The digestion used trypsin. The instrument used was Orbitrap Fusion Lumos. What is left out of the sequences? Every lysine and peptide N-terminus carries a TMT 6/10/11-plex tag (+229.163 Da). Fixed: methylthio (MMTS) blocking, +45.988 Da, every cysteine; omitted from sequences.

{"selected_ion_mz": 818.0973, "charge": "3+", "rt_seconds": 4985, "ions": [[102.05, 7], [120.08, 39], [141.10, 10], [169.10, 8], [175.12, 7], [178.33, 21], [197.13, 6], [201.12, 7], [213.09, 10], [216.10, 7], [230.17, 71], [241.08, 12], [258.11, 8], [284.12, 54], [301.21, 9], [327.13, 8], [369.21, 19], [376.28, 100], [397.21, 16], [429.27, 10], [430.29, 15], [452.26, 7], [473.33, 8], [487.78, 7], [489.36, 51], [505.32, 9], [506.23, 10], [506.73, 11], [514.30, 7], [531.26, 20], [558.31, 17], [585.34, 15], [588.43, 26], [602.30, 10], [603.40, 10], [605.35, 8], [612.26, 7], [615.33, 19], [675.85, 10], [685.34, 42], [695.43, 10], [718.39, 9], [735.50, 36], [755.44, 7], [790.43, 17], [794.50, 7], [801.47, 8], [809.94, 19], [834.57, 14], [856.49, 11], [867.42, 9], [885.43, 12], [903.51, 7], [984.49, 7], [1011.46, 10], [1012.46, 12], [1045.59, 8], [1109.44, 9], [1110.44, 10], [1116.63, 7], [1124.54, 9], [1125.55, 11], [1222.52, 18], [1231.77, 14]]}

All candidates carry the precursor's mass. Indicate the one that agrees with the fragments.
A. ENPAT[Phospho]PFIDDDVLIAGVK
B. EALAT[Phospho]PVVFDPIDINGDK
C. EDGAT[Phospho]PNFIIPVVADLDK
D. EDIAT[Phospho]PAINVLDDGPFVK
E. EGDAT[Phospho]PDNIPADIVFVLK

Answer E: EGDAT[Phospho]PDNIPADIVFVLK.

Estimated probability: 0.99
Labelled peaks:
376.28 → y1
489.36 → y2
588.43 → y3
735.50 → y4
834.57 → y5
531.26 → b3
602.30 → b4
1109.44 → b8
1222.52 → b9
685.34 → b5-H3PO4
1011.46 → b8-H3PO4
1124.54 → b9-H3PO4
284.12 → PAD internal
327.13 → PDN internal
397.21 → IPAD internal
102.05 → immonium E
120.08 → immonium F
230.17 → whole tag
1012.46 → b8-H3PO4 13C
1110.44 → b8 13C
1125.55 → b9-H3PO4 13C